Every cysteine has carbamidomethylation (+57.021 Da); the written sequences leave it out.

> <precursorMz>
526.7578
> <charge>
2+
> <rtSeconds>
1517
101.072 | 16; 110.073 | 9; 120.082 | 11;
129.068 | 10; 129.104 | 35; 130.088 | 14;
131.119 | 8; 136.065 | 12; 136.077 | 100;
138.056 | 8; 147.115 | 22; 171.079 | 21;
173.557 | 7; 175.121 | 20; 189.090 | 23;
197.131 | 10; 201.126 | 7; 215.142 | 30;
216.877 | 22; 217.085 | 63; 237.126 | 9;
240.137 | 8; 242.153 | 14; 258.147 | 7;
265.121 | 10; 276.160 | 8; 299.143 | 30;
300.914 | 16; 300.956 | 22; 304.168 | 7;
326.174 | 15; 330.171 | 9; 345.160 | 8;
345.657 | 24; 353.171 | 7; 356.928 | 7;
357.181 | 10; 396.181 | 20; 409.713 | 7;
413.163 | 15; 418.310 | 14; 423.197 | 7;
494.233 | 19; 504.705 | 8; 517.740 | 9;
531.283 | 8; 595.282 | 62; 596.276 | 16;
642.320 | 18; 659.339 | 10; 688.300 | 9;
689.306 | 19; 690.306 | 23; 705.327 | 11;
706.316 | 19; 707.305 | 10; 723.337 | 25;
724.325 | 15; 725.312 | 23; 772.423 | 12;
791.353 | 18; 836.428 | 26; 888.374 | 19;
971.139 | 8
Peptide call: TDLQTAM[+15.9949]EK (secure, 99%)
Elemental formula: C42H73N11O18S
Precursor error: +14.7 ppm
Intensity explained: 36%
Taxon: Carnobacterium maltaromaticum
Observed mass: 1051.501 Da
Order taken from the database: T1-D2
Peaks accounted for: 147.12 y1 +K, 276.16 y2 +E, 423.20 y3 +M[+15.9949], 494.23 y4 +A, 595.28 y5 +T, 723.34 y6 +Q, 836.43 y7 +L, 217.09 b2 +TD, 330.17 b3 +L, 129.10 y1-H2O, 130.09 y1-NH3, 258.15 y2-H2O, 531.28 y5-CH4SO, 705.33 y6-H2O, 706.32 y6-NH3, 353.17 y6-H2O++, 409.71 y7-H2O++, 189.09 a2, 357.18 DLQ internal, 101.07 imm. Q

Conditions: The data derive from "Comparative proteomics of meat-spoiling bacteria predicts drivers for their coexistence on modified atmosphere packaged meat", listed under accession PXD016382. Sample details: material: bacterial cells; medium: meat simulation medium; time: exponential growth phase. Digestion was done with trypsin. Spectra were recorded on Q Exactive HF-X using HCD fragmentation.